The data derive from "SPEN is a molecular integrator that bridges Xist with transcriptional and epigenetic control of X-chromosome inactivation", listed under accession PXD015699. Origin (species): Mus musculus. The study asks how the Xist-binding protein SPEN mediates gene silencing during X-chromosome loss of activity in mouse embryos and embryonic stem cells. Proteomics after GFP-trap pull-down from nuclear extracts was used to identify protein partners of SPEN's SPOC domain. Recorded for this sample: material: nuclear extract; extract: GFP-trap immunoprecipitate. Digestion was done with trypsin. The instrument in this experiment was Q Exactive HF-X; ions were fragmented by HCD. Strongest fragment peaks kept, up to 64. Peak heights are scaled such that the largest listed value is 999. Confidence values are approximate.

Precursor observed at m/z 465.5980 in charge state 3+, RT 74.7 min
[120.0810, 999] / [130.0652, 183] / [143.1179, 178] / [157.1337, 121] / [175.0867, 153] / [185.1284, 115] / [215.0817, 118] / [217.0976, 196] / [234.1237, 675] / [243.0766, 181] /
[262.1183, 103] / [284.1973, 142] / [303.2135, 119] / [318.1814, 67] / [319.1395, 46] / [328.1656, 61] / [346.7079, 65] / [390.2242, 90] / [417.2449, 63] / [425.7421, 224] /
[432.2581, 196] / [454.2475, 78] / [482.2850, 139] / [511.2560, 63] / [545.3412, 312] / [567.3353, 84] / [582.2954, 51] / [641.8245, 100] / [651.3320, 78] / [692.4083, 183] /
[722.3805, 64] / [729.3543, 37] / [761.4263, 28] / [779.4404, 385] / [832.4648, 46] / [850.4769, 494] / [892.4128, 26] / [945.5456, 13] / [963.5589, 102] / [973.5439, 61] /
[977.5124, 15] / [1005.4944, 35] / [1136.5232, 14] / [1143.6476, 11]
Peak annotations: immonium F (120.0810), int. IA-CO (157.1337), int. IA (185.1284), a2 (234.1237), b2 (262.1183), int. GLI (284.1973), y2 (303.2135), int. FGL (318.1814), b3 (319.1395), y5^2 (346.7079), y6^2 (390.2242), y7^2 (425.7421), y3 (432.2581), y8^2 (482.2850), y4 (545.3412), y10^2 (567.3353), y5 (692.4083), y6-H2O (761.4263), y6 (779.4404), y7-H2O (832.4648), y7 (850.4769), y8-H2O (945.5456), y8 (963.5589)
Possible peptides:
1) NFGLIASFLERK (near certain, 99%)
Modified residues: none
Error: +0.3 ppm
Intensity explained: 73%
From protein: Nuclear receptor corepressor 2 (Ncor2, Q9WU42)
Position in protein: 450-461
Measured neutral mass: 1393.772 Da
Order not shown by the fragments: N1-F2, R11-K12